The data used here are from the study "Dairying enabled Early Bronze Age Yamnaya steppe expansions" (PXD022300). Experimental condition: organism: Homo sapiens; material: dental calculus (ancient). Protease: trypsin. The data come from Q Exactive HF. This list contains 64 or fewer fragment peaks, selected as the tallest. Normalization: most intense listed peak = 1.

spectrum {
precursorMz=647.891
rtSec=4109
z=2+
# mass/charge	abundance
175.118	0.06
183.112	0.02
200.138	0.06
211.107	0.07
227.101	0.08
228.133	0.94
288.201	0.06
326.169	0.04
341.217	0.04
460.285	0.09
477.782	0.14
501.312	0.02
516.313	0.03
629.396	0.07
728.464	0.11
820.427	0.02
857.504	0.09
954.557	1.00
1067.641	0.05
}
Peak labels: {"y1": 175.12, "y2": 288.20, "y4": 516.31, "y5": 629.40, "y6": 728.46, "y7": 857.50, "y8": 954.56, "y8++": 477.78, "y9": 1067.64, "b2": 228.13, "b3": 341.22, "b2-NH3": 211.11, "a2": 200.14, "internal-PE": 227.10, "internal-PEV": 326.17}
Proposed sequence: INIPEVLVELR
Estimated confidence: 0.99
Lower-ranked matches: none
PTMs: none
Formula: C59H103N15O17
Intensity explained: 95%
Bond coverage: 8 of 10
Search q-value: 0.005
Observed mass: 1293.767 Da
Residues whose order the peaks leave open: I1-N2, V8-E9